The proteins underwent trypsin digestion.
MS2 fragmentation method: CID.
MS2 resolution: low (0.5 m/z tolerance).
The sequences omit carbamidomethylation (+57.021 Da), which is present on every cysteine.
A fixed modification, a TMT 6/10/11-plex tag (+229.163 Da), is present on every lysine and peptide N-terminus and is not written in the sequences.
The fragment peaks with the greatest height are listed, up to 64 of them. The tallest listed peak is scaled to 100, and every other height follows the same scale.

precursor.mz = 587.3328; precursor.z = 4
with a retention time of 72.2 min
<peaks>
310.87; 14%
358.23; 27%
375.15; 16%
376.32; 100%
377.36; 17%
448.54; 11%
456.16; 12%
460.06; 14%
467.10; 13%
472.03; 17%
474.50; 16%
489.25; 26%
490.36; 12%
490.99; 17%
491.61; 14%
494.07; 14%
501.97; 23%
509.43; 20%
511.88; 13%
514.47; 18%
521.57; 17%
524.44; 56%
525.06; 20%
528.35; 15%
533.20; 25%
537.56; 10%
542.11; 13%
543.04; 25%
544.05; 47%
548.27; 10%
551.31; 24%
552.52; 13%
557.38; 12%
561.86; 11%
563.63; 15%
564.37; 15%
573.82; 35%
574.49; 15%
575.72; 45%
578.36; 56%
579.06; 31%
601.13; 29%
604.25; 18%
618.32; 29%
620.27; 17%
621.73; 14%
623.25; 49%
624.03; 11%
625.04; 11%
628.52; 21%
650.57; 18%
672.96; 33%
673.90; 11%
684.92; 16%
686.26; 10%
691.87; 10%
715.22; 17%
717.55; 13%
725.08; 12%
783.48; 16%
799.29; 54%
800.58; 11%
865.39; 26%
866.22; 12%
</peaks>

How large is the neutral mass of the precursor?
2345.302 Da = 4 × (m/z − 1.00728).

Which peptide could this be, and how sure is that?
  M(ox)QVNAEEVVVGDLVEIK: secure

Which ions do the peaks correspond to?
376.32 -> y1 | 489.25 -> y2 | 618.32 -> y3 | 717.55 -> y4 | 551.31 -> y8^2 | 650.57 -> y10^2 | 604.25 -> b3 | 573.82 -> b8^2 | 623.25 -> b9^2 | 672.96 -> b10^2 | 377.36 -> y1+i | 490.36 -> y2+i

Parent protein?
Sodium/potassium-transporting ATPase subunit alpha-3 (ATP1A3, P13637), residues 168 to 184.

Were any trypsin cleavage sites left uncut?
No site was missed.

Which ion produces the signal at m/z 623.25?
You are looking at b9^2 at m/z 623.25, which corresponds to the first 9 residues (MQVNAEEVV), charge 2+.